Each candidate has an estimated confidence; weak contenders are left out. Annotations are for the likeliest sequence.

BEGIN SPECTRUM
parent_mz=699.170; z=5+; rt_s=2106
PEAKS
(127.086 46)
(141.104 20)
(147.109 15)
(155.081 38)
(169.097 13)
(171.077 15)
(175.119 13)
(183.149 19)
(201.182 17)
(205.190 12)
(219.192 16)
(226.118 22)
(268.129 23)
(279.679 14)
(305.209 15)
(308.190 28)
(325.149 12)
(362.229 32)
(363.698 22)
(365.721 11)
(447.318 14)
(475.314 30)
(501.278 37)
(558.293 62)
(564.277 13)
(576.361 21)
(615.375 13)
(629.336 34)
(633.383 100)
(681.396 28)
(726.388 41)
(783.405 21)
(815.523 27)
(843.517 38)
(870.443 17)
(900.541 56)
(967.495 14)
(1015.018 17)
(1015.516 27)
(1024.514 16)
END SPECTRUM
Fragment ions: b4 at 633.383; y6 at 558.293; b7 at 900.541; internal-GP-CO at 127.086; y8 at 726.388; internal-GP at 155.081; b6 at 843.517; y5 at 501.278; y7 at 629.336; b1 at 362.229; b2 at 475.314; a6 at 815.523; y19 2+ 13C at 1015.516; internal-GPP(+15.99) at 268.129; internal-GPA at 226.118; y8 2+ at 363.698; y9 at 783.405; b3 at 576.361; y19 2+ at 1015.018; y10 at 870.443; y12 at 1024.514; internal-P(+15.99)G at 171.077; y11 at 967.495; a2 at 447.318; y1 at 175.119; internal-PA at 169.097; b4-H2O at 615.375; internal-GPP(+15.99)G at 325.149
Peptide: (+304.21)-GLTGPIGPP(+15.99)GPAGAP(+15.99)GDK(+304.21)GETGPSGPAGPTGAR
Certainty: fair
Next best: -
Observed mass: 3490.814 Da

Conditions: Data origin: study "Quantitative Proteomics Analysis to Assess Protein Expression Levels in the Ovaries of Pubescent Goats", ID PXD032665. Material from Capra hircus was analysed. Conditions of this sample: strain: Anhui white goat; material: ovary; itraq mix: prepubertal and pubertal ovaries. Proteins were proteolysed with trypsin. Data acquired on Q Exactive HF.